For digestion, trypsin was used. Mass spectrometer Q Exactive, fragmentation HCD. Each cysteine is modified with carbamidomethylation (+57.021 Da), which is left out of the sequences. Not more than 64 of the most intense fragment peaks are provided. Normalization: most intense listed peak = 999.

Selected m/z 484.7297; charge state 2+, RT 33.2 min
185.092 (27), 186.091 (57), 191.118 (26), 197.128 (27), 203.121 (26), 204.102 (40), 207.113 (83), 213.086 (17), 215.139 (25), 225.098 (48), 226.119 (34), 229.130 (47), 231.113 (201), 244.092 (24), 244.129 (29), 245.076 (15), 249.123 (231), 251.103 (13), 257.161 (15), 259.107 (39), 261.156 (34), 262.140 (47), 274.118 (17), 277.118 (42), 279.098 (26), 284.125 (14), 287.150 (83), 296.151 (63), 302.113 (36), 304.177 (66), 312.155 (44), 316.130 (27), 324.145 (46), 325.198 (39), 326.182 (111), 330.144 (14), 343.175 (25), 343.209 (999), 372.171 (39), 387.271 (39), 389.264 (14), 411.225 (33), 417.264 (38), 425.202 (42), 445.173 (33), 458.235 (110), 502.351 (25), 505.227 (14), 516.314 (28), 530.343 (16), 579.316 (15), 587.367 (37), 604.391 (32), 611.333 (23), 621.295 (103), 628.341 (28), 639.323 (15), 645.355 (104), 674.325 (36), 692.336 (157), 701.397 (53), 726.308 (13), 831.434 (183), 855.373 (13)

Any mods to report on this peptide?
No reportable modification.

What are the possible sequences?
EFAYDPAR [99%]

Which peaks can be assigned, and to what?
| m/z | ion |
|---|---|
| 343.21 | y3 |
| 249.12 | a2 |
| 692.34 | y6 |
| 326.18 | y3-NH3 |
| 458.24 | y4 |
| 621.30 | y5 |
| 229.13 | y2-NH3 |
| 277.12 | b2 |
| 259.11 | b2-H2O |
| 325.20 | y3-H2O |
| 674.33 | y6-H2O |
| 185.09 | int(DP-CO) |
| 279.10 | int(YD) |
| 213.09 | int(DP) |
| 284.13 | int(DPA) |
| 330.14 | b3-H2O |
| 251.10 | int(YD-CO) |

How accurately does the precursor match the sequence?
Expected m/z 484.7272; deviation +5.1 ppm.

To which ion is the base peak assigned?
Peak at m/z 343.209, assigned y3: the last 3 residues (PAR), charge 1+.

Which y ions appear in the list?
y3, y4, y5 and y6.